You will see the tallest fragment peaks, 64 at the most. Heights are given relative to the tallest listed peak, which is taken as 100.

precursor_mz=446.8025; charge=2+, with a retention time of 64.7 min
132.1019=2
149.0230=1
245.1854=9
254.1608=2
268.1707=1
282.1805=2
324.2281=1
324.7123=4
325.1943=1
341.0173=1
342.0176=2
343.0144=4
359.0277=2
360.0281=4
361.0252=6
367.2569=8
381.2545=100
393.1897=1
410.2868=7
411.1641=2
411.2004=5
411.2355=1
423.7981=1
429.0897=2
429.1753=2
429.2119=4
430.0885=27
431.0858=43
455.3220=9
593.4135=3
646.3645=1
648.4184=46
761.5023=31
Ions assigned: 381.25 = b7++ | 648.42 = b6 | 761.50 = b7 | 245.19 = y2 | 455.32 = y4 | 324.71 = b6++ | 132.10 = y1 | 254.16 = b2 | 282.18 = internal PAL | 268.17 = b5++ | 325.19 = b3 | 324.23 = internal LPL
Peptide matches:
* RPALPLIL (confidence 85%)
* PRLAPLLI (confidence 10%)
Another sequence also explains some of the peaks.
Mods: none | Molecular formula: C43H77N11O9 | Theoretical neutral mass: 891.5906 Da | Precursor error: -0.1 ppm | Backbone bonds with an ion: 6 of 7 | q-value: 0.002 | Organism: Homo sapiens | Precursor neutral mass: 891.590 Da | Order taken from the database: R1-P2

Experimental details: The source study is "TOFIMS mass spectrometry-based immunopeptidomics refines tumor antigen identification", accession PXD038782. Biological source: Homo sapiens. Sample conditions: extract: HLA ligand immunoaffinity purification; method: Orbitrap Fusion Lumos DDA. The peptides were not produced by a protease digestion step. Fragmentation technique: CID.